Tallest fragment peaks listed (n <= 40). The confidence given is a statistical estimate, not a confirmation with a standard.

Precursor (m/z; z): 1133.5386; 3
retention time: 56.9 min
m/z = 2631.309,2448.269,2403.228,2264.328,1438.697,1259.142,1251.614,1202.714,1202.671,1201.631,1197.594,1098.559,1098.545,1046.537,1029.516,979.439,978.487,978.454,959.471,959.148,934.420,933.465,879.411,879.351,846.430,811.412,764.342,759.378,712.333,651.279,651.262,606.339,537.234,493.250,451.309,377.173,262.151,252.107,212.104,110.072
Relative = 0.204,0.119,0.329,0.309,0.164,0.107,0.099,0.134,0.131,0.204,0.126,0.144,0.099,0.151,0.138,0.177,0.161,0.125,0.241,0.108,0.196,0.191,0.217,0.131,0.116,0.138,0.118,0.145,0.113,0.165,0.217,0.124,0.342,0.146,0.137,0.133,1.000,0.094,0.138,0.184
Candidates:
  (itraq8)-YEDVFASVASSAPGSGGGGGSSAFDDLLGGFGR 60%
Precursor neutral mass: 3397.594 Da
Peaks accounted for: 934.42 y21^2+; 1438.70 y15-NH3; 493.25 y5; 811.41 b4; 1029.52 b6; 1197.59 b8-H2O; 606.34 y6; 712.33 b3; 1098.55 b7-H2O

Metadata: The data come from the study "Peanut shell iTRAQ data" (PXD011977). Origin (species): Arachis hypogaea. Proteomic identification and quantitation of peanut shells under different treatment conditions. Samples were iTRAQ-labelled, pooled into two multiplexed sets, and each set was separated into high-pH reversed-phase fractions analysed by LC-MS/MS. Sample conditions: run type: fraction series; material: shell; extract: high-pH reversed-phase peptide fraction; itraq channels: mixed treatment conditions. The digestion used trypsin. Acquired on TripleTOF 5600.